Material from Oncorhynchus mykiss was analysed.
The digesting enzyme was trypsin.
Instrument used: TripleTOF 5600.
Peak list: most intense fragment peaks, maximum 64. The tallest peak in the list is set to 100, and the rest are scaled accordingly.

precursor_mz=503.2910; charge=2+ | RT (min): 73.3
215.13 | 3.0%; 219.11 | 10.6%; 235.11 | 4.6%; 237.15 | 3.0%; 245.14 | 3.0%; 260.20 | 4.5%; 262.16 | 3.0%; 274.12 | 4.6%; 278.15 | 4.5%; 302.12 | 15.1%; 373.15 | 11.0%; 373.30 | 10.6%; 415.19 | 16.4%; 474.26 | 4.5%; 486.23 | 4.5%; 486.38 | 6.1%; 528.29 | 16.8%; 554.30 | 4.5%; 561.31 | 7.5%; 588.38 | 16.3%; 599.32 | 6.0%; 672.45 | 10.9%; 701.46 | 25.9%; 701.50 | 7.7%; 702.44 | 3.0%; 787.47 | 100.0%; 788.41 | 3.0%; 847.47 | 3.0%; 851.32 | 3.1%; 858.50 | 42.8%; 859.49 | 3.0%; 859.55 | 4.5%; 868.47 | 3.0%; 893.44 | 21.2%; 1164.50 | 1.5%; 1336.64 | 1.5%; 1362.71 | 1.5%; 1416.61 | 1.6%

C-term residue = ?
That is lysine (K).

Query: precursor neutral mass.
The expression (m/z − 1.00728) × 2 evaluates to 1004.567 Da.

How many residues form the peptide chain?
8 residues long.

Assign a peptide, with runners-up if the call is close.
FADWLLLK - 95%

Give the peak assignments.
219.11	b2
260.20	y2
672.45	y5
787.47	y6
858.50	y7

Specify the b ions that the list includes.
b2.

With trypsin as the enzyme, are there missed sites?
Count: 0.

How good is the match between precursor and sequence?
That is an error of -2.0 ppm, since the calculated m/z is 503.2920.